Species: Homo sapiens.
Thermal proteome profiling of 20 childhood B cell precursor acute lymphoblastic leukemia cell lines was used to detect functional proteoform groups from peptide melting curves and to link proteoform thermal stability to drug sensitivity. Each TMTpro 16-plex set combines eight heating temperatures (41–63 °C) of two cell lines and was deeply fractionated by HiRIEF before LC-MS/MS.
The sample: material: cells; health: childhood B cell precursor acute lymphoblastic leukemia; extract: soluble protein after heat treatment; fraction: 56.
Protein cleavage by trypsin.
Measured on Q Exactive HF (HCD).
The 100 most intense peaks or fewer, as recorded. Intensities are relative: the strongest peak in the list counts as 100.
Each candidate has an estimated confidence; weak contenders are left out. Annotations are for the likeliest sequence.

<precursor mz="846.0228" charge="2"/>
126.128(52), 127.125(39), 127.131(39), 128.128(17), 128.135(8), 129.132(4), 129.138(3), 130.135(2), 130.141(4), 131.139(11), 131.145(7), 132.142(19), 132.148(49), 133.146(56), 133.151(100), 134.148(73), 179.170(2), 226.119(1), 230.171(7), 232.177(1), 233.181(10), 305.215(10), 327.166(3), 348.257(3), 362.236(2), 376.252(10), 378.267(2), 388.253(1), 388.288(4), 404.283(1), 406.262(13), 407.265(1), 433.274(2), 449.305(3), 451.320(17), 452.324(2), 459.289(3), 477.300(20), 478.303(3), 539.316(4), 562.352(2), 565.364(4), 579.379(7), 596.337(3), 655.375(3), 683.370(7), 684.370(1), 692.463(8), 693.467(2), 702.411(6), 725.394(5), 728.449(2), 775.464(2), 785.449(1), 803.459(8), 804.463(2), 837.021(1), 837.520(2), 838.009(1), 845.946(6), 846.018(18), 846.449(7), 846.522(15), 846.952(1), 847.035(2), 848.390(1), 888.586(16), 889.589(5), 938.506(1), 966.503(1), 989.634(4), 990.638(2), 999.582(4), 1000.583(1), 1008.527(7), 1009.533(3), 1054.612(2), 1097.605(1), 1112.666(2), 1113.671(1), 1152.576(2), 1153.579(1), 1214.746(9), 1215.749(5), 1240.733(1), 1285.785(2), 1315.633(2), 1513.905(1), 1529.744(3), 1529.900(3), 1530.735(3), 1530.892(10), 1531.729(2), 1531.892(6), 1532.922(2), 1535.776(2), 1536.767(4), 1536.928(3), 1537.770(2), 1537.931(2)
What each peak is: {"133.15": "tag reporter", "134.15": "tag reporter", "133.15": "tag reporter", "126.13": "tag reporter", "132.15": "tag reporter", "127.13": "tag reporter", "127.13": "tag reporter", "477.30": "b2+", "132.14": "tag reporter", "846.02": "precursor++", "128.13": "tag reporter", "451.32": "y1+", "888.59": "y5+", "846.52": "precursor++ M+1", "406.26": "b1+", "131.14": "tag reporter", "305.22": "cleaved tag", "1214.75": "y8+", "128.14": "tag reporter", "803.46": "b5+", "692.46": "y3+", "579.38": "y2+", "131.15": "tag reporter", "702.41": "b4+", "889.59": "y5+ M+1", "1215.75": "y8+ M+1", "999.58": "b7+", "989.63": "y6+", "130.14": "tag reporter", "129.13": "tag reporter", "459.29": "b2-H2O+", "129.14": "tag reporter", "449.31": "a2+", "478.30": "b2+ M+1", "327.17": "int. PQT", "1112.67": "b8+", "452.32": "y1+ M+1", "804.46": "b5+ M+1", "130.14": "tag reporter", "562.35": "y2-NH3+", "775.46": "a5+", "837.52": "precursor-H2O++ M+1", "378.27": "a1+", "1285.79": "y9+", "693.47": "y3+ M+1", "990.64": "y6+ M+1", "407.27": "b1+ M+1", "785.45": "b5-H2O+", "1000.58": "b7+ M+1", "1113.67": "b8+ M+1", "837.02": "precursor-H2O++", "226.12": "int. PQ", "1240.73": "b9+"}
Peptide matches:
  [TMTpro]-TAPQTPVLQK[TMTpro]: 99%
Error: +2.1 ppm | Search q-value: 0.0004 | Precursor neutral mass: 1690.031 Da | Residues the ladder does not order: P3-Q4, P6-V7
Apparently also in the isolation window: [TMTpro]-AYGSPWC[Carbamidomethyl]NK[TMTpro], 2+, precursor 845.95. Ions: b2+ 539.32, y2+ 565.36, b3+ 596.34, b4+ 683.37, y3+ 725.39, b6+ 966.50, y5+ 1008.53, y7+ 1152.58